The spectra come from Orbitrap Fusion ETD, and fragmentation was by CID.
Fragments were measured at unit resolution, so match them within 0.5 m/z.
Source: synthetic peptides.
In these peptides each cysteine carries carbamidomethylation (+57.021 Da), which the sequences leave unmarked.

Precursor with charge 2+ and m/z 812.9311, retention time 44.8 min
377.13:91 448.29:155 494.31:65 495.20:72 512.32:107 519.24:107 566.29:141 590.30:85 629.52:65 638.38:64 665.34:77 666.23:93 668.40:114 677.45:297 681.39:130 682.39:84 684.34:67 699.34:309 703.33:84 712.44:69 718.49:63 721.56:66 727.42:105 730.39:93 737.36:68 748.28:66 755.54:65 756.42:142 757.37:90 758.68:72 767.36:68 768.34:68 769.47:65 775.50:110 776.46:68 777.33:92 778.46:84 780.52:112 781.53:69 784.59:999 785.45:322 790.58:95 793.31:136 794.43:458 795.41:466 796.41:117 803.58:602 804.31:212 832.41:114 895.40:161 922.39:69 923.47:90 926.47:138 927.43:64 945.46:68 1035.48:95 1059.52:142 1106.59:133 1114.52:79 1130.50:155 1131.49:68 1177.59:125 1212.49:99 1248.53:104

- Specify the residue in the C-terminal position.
  Lysine, written K.

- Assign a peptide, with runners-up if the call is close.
  [Gln->pyro-Glu]-QALAQANLELAAATEK 0.99

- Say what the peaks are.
  377.13 y3, 448.29 y4, 495.20 b5, 519.24 y5, 566.29 b6, 590.30 y6, 665.34 y13++, 703.33 y7, 793.31 b8, 803.58 parent-H2O++, 832.41 y8, 922.39 b9, 945.46 y9, 1035.48 b10, 1059.52 y10, 1106.59 b11, 1130.50 y11, 1131.49 y11 isotope, 1177.59 b12, 1248.53 b13

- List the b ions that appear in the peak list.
  b5, b6, b8, b9, b10, b11, b12 and b13.

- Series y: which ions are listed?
  y3, y4, y5, y6, y7, y8, y9, y10, y11 and y13.

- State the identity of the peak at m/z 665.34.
  The m/z 665.34 peak is y13++, meaning the last 13 residues (AQANLELAAATEK), charge 2+.